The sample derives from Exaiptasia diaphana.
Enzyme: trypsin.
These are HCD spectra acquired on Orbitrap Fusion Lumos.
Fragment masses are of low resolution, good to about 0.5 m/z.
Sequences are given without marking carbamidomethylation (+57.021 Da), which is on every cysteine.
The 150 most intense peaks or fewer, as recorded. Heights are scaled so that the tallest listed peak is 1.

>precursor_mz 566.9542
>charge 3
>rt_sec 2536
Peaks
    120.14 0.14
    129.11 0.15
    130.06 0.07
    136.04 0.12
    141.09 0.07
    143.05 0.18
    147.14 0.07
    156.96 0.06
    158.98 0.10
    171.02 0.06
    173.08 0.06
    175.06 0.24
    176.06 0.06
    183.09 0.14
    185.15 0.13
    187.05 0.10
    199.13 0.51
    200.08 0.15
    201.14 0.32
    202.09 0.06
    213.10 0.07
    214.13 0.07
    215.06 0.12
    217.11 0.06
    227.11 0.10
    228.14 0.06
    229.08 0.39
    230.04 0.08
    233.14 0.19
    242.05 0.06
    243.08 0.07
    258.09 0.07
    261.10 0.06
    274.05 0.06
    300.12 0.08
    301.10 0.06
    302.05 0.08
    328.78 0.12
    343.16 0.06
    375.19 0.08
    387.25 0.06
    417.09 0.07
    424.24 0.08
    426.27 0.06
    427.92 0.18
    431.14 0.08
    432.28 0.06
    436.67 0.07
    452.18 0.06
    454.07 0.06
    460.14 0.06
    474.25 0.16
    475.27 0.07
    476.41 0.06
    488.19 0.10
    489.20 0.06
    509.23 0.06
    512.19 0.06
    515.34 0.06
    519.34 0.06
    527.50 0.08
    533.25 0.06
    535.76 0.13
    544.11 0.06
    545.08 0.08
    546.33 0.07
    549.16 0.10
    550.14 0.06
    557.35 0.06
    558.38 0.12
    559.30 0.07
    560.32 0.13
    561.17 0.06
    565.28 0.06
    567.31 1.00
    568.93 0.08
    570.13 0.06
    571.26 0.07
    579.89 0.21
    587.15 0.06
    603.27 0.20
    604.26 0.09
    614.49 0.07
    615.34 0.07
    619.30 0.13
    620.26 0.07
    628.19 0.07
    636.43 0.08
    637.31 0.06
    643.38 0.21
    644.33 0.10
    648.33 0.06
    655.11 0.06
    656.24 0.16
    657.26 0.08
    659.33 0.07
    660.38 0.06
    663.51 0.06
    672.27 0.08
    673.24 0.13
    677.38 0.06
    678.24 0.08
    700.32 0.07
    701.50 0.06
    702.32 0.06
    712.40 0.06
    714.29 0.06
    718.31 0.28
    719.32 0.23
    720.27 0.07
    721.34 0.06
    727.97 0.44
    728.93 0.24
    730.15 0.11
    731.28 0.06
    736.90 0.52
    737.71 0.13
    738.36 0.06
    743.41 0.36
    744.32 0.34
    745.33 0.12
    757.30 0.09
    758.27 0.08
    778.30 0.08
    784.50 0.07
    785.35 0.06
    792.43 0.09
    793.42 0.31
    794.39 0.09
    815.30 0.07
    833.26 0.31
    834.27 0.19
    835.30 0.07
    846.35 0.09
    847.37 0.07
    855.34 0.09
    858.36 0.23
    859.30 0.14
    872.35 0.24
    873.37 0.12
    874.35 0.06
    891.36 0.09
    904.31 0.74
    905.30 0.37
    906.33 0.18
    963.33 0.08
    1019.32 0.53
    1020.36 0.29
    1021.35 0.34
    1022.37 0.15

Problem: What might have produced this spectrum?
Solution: LIEANHYDSPAIAER - 99%

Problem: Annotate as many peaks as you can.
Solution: 136.04 [imm Y]; 175.06 [y1]; 199.13 [a2]; 227.11 [b2]; 375.19 [y3]; 488.19 [y4]; 579.89 [y10 2+]; 656.24 [y6]; 657.26 [y6 isotope]; 672.27 [y12 2+]; 678.24 [b6]; 736.90 [y13 2+]; 743.41 [y7]; 793.42 [y14 2+]; 858.36 [y8]; 859.30 [y8 isotope]; 1021.35 [y9]; 1022.37 [y9 isotope]

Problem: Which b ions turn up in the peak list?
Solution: b2 and b6.